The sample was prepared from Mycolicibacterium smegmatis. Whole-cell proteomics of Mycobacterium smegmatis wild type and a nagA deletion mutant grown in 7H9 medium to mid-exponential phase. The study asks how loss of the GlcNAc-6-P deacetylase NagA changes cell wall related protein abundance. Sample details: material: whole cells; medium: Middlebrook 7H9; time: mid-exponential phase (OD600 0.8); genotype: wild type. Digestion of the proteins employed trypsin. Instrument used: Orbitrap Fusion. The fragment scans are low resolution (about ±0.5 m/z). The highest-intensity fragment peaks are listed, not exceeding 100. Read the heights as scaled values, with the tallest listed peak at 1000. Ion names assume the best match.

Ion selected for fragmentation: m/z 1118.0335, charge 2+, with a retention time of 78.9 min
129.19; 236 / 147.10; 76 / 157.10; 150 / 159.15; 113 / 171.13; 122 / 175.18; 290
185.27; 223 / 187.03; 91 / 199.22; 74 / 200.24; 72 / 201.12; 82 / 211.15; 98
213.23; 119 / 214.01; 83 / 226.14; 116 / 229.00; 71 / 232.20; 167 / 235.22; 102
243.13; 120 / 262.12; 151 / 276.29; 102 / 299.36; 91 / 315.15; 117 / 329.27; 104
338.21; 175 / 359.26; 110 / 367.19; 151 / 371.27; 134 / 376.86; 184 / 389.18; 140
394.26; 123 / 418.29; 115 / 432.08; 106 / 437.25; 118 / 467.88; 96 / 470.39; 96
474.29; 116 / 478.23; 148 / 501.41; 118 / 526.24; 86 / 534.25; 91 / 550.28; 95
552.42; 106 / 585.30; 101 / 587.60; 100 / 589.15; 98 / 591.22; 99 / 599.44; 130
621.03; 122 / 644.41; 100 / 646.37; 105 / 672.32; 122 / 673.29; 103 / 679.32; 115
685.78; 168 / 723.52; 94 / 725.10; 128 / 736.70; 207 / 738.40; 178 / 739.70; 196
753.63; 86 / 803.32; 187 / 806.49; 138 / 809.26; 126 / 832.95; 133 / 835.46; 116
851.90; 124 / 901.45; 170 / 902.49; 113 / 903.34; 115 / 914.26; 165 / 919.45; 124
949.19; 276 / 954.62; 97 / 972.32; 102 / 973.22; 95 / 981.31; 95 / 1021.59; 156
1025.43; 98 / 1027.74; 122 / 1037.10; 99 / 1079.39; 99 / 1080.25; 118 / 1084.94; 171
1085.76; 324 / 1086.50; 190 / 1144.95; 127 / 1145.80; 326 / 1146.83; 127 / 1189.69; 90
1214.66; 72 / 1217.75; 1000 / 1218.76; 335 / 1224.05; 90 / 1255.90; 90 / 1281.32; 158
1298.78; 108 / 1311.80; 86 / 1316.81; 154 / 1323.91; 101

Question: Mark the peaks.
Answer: a2 171.13, y1 175.18, b2 199.22, y2 338.21, y3 437.25, b5-NH3 526.24, y4 550.28, b6-H2O 672.32, y5 679.32, y7 835.46, b8-H2O 901.45, b8-H2O isotope 902.49, b8 919.45, y9 1021.59, b11 1214.66, y11 1217.75, y11 isotope 1218.76, y12-H2O 1298.78, y12 1316.81

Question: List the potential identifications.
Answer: VVDDNM[+15.9949]NDVPVGEVGEIVYR
P(correct): 99%

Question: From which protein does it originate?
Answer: Long-chain-fatty-acid--CoA ligase FadD13 (MSMEI_0128, I7G2I8), residues 368 to 387; the same sequence is also encoded elsewhere (other genes: 1).